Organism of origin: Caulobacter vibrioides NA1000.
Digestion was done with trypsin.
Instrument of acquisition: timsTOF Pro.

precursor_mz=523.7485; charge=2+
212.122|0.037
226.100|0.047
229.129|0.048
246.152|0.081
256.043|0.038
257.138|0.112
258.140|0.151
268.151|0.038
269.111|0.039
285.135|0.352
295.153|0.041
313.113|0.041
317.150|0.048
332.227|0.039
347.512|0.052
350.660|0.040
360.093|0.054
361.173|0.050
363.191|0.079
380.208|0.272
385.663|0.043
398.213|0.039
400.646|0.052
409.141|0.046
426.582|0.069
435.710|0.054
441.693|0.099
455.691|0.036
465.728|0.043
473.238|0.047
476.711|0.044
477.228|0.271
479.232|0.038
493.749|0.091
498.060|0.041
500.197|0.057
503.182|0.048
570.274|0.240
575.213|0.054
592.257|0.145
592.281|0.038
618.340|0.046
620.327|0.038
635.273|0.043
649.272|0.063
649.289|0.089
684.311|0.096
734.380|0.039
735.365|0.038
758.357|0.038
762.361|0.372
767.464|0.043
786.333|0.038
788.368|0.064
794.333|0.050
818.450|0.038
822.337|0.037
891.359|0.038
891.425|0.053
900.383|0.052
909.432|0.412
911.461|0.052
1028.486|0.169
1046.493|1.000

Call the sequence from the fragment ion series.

The neutral mass of the precursor (m/z 523.7485, 2+) is 1045.482 Da.

y ladder, starting at 19.018 for water plus a proton, read from the C-terminus:
y ion 363.191: +344.173 = a gap, not read here
y ion 477.228: +114.037 = a gap consistent with N, or G + G
y ion 592.257: +115.029 = D
y ion 649.272: +57.015 = G
y ion 762.361: +113.089 = L/I
y ion 909.432: +147.071 = F
From the last y ion to the intact peptide (MH+): 137.06 = H

b series | from N-terminus | start H+ (1.007):
b2 285.135: +284.128 = maybe F + H; order not shown
b3 398.213: +113.078 = L/I
b5 570.274: +172.061 = maybe D + G; order not shown
b ion 684.311: +114.037 = a gap consistent with N, or G + G
b ion 900.383: +216.072 = maybe D + T, or E + S; order not shown
Gap between the last b ion and the whole peptide (MH+, less water): 128.10 = K

These singly charged ions give only part of the sequence: HFLGD[114.037 Da][216.072 Da]K. L is written for L/I.

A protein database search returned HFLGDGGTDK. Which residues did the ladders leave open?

GG weighs 114.043, for the gap of 114.037.
TD weighs 216.075, for the gap of 216.072.
The whole peptide comes to 1045.483 Da, against 1045.482 measured.

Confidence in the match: 99%
Labelled peaks: 257.138 -> a2 | 285.135 -> b2 | 363.191 -> y3 | 380.208 -> b3-H2O | 398.213 -> b3 | 441.693 -> b9-H2O++ | 477.228 -> y5 | 570.274 -> b5 | 592.257 -> y6 | 649.272 -> y7 | 684.311 -> b7 | 762.361 -> y8 | 891.425 -> y9-H2O | 900.383 -> b9 | 909.432 -> y9 | 1046.493 -> prec